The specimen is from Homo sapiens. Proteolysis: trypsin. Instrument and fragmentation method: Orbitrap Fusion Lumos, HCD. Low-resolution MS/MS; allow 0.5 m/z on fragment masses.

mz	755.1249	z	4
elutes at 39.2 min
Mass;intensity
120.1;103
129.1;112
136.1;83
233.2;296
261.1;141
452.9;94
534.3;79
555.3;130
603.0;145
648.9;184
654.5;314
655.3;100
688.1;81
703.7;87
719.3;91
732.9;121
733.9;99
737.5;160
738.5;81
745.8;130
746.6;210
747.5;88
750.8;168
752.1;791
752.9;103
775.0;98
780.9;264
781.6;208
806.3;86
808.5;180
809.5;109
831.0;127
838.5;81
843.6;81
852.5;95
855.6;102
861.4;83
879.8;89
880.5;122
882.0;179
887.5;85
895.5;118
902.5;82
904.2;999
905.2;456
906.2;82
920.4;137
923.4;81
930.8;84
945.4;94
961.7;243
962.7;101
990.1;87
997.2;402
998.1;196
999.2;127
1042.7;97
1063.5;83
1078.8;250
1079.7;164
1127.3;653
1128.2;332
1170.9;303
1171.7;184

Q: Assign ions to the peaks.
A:
1063.5 y10
855.6 y16²⁺
904.2 y17²⁺ +P
961.7 y18²⁺ +D
997.2 y19²⁺ +A
752.1 y21³⁺ +PY
1170.9 y22²⁺ +S
261.1 b2 +FL
920.4 b18²⁺
902.5 y8-NH3
233.2 a2 or b4²⁺
1078.8 y20²⁺ or b22²⁺
1127.3 y21²⁺ or b23²⁺
750.8 prec-H2O⁴⁺
120.1 immonium F
136.1 immonium Y

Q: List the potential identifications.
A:
  FLCTGGVSPYADPNTCRGDSGGPLIVHKR	99%

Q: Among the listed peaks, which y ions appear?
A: y10, y16, y17, y18, y19, y21 and y22.